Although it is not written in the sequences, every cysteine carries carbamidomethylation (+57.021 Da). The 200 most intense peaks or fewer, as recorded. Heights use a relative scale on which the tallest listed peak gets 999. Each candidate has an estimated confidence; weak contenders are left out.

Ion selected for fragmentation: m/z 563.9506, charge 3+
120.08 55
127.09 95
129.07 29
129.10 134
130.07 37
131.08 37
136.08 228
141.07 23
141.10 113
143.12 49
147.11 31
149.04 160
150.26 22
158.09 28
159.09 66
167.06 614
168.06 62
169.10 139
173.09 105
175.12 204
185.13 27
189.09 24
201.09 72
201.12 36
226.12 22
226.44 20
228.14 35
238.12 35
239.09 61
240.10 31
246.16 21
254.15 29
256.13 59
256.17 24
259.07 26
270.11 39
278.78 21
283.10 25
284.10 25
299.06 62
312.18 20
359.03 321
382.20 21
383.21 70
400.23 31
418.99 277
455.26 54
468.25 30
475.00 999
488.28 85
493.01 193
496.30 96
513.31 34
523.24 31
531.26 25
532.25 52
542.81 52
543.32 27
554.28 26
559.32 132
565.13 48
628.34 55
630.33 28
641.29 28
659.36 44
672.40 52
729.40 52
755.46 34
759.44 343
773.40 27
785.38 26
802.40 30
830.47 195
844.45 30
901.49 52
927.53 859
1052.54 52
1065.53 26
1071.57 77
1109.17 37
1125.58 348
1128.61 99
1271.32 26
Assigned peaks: 175.12 [y1+]; 312.18 [y2+]; 383.21 [y3+]; 496.30 [y4+]; 659.36 [y5+]; 773.40 [y6+]; 844.45 [y7+]; 1071.57 [y9+]; 628.34 [y11++]; 468.25 [y12+++]; 158.09 [y1-NH3+]; 141.07 [b2-H2O+]; 270.11 [b3-H2O+]; 131.08 [a2+]; 136.08 [Y immonium]
Proposed peptide: ASEM[Oxidation]AILNANYIAHR
Confidence: 90%
Close rivals: none close
Molecular formula: C72H116N22O23S
Matched intensity: 13%
Neutral mass: 1688.830 Da

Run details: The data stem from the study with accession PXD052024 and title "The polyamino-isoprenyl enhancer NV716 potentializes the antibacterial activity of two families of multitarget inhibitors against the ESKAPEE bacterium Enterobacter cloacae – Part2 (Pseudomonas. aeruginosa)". In terms of species, the sample is from Pseudomonas aeruginosa BWHPSA046. The digestion used trypsin. Data were collected on Q Exactive Plus. Peaks come from MaxQuant's processed lists, in which most multiply charged fragments are given as 1+.